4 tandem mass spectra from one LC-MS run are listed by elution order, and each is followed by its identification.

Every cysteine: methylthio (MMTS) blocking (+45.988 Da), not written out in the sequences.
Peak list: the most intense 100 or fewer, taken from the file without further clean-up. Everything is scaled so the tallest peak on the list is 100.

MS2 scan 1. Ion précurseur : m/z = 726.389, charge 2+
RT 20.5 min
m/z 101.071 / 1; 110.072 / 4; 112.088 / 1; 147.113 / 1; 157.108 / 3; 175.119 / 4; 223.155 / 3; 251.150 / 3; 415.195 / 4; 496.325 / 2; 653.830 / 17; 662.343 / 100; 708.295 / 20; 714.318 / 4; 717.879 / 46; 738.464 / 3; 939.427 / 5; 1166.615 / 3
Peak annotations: 147.113 is y1+ +K | 738.464 is y7+ | 415.195 is b3+ +REE | 714.318 is b7+ | 939.427 is b10+ +PGA | 496.325 is y4-NH3+ | 717.879 is parent-NH3++ | 101.071 is imm. Q | 112.088 is imm. R-NH3
What it could be: {"REEGGGQPGAPLRK": "90%"}
Elemental formula: C60H102N22O20 | Precursor neutral mass: 1450.763 Da | Order not shown by the fragments: R1-E3, G4-Q7, P8-A10, P11-R13

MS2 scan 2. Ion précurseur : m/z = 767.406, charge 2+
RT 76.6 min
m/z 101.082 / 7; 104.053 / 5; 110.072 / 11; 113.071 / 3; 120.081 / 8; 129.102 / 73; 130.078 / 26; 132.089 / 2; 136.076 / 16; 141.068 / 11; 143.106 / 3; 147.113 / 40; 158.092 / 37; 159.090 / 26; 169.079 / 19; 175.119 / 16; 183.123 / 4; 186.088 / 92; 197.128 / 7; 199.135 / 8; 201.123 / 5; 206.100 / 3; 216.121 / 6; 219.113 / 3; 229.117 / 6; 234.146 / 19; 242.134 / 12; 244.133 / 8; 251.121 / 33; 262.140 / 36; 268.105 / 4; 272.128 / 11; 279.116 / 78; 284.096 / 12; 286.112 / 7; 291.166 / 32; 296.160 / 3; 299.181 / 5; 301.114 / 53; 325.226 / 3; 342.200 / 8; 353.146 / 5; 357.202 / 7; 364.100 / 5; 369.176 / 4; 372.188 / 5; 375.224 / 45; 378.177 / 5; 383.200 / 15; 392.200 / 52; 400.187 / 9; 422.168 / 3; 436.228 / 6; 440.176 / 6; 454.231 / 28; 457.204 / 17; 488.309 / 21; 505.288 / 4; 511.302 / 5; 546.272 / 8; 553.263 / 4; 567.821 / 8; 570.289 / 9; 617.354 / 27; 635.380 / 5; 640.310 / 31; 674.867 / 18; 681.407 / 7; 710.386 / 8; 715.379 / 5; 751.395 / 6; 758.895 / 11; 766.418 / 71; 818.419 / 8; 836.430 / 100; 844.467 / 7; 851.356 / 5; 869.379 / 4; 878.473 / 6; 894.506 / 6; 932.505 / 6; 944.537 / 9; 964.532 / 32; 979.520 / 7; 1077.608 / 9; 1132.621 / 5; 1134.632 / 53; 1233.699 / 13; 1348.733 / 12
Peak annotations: 147.113 is y1+ +K | 234.146 is y2+ +S | 291.166 is y3+ +G | 454.231 is y4+ +Y | 640.310 is y5+ +W | 836.430 is y7+ +PV | 964.532 is y8+ +K | 1077.608 is y9+ +L | 1134.632 is y10+ +G | 567.821 is y10++ | 1233.699 is y11+ +V | 617.354 is y11++ | 1348.733 is y12+ +D | 674.867 is y12++ | 710.386 is y13++ +A | 186.088 is b2+ +NA | 301.114 is b3+ +D | 400.187 is b4+ +V | 457.204 is b5+ +G | 570.289 is b6+ +L | 894.506 is b9+ +KPV | 129.102 is y1-H2O+ | 818.419 is y7-H2O+ | 440.176 is b5-NH3+ | 553.263 is b6-NH3+ | 158.092 is a2+ | 372.188 is a4+ | 758.895 is parent-NH3++ | 197.128 is internal PV | 325.226 is internal KPV | 511.302 is internal KPVW | 546.272 is internal PVWY | 136.076 is imm. Y | 159.090 is imm. W
What it could be: {"NADVGLKPVWYGSK": "99%"}
Elemental formula: C71H108N18O20 | Precursor neutral mass: 1532.797 Da | Order not shown by the fragments: P8-V9

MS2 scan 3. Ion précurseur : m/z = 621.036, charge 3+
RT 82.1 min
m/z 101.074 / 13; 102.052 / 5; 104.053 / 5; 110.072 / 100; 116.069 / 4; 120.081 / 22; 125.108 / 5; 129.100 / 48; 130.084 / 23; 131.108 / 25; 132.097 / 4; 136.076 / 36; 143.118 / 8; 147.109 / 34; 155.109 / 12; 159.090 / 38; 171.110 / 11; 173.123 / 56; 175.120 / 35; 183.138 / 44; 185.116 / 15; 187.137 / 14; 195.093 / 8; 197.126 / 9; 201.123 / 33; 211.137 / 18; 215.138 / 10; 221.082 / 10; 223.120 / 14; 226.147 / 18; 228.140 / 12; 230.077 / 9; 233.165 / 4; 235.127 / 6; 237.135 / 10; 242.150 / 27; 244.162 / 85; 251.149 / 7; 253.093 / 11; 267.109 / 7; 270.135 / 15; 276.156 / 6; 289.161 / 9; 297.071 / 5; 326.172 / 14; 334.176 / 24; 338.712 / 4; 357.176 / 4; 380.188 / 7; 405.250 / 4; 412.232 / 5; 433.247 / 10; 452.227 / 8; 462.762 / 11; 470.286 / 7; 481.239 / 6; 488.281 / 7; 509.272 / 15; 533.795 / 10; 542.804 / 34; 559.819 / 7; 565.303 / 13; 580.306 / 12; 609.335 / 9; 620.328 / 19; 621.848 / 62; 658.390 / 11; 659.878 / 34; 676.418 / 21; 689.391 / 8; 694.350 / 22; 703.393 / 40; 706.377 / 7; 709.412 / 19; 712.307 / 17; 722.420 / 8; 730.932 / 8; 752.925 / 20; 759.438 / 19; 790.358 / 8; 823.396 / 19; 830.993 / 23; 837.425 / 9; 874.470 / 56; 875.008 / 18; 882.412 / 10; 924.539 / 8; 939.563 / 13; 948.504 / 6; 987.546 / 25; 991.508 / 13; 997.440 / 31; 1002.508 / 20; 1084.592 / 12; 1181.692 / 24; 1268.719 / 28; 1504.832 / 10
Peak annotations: 244.162 is y2+ +PK | 609.335 is y5+ +EHV | 722.420 is y6+ +L | 412.232 is y7++ +T | 730.932 is y13++ | 830.993 is y15++ +SL | 201.123 is b2+ +LS | 939.563 is b9+ | 470.286 is b9++ | 130.084 is y1-NH3+ | 488.281 is y9-H2O++ | 110.072 is imm. H
What it could be: {"LSSLIRPTAVTLEHVPK": "90%"}
Elemental formula: C84H145N23O24 | Protein match: Sad1 and UNC84 domain containing 2 (SUN2, A0A8V0YMK5) | Position in protein: 596-612 | Species: Gallus gallus | Precursor neutral mass: 1860.086 Da | Order not shown by the fragments: L1-S2, S3-L4, I5-A9, E13-V15, P16-K17
Likely interfering peptide: GTPLDTGIALER, 2+, precursor 621.84. Ions: 175.120 is y1+ | 658.390 is y6+ | 759.438 is y7+ | 987.546 is y9+ | 1084.592 is y10+

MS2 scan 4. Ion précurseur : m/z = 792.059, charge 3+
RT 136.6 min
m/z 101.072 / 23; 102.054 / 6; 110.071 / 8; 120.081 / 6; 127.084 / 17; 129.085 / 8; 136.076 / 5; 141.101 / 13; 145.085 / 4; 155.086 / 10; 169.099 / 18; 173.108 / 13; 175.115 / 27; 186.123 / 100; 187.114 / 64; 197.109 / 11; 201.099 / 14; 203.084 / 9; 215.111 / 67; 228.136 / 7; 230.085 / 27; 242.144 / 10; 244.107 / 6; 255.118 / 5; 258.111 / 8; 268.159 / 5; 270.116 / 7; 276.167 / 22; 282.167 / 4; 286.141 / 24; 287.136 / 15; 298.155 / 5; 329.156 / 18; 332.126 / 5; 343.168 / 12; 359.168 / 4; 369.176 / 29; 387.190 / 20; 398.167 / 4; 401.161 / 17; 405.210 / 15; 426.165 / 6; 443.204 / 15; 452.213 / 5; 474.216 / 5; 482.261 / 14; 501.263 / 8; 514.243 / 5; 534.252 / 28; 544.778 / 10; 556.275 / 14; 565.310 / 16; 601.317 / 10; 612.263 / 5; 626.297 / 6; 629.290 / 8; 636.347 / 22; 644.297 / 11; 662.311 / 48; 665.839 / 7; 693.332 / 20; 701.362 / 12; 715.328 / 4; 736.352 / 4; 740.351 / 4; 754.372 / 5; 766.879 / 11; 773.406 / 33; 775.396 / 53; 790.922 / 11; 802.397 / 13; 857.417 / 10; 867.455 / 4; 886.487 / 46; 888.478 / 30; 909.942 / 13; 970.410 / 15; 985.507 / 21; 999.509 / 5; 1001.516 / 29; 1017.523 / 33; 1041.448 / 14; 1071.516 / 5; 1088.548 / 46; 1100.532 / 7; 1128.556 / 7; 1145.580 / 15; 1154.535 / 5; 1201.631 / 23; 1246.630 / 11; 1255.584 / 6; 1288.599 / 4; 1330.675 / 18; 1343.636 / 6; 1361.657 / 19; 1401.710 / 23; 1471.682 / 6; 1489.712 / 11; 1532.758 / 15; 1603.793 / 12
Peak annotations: 276.167 is y2+ +TR | 405.210 is y3+ +E | 534.252 is y4+ +E | 662.311 is y5+ +Q | 775.396 is y6+ +L | 888.478 is y7+ +L | 1017.523 is y8+ +E | 1145.580 is y9+ +Q | 1246.630 is y10+ +T | 1361.657 is y11+ +D | 1489.712 is y12+ +Q | 286.141 is b3+ +DVA | 387.190 is b4+ +T | 1128.556 is b11+ | 644.297 is y5-H2O+ | 999.509 is y8-H2O+ | 1343.636 is y11-H2O+ | 736.352 is y12-H2O++ | 857.417 is y14-NH3++ | 369.176 is b4-H2O+ | 482.261 is b5-H2O+ | 754.372 is b8-H2O+ | 867.455 is b9-H2O+ | 101.072 is imm. Q | 102.054 is imm. E
What it could be: {"DVATLGSQLQDTQELLQEETR": "90%"}
Elemental formula: C98H164N28O40 | Protein match: Myosin-11 (MYH11, P10587) | Position in protein: 1315-1335 | Species: Gallus gallus | Precursor neutral mass: 2373.155 Da | Order not shown by the fragments: D1-A3, L5-L9, T20-R21
Likely interfering peptide: NVDNLSQAMAELSNLHAYNLR, 3+, precursor 791.73. Ions: 556.275 is b5+ | 565.310 is y4+ | 636.347 is y5+ | 773.406 is y6+ | 886.487 is y7+

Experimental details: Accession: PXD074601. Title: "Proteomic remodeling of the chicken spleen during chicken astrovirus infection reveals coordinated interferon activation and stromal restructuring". Derived from Gallus gallus. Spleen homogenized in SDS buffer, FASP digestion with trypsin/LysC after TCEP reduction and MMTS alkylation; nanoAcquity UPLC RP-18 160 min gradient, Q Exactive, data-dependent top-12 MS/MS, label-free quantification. The sample: strain: specific-pathogen-free White Leghorn; material: spleen; time: 4 days post-infection. The digestion used trypsin. Data were collected on Q Exactive.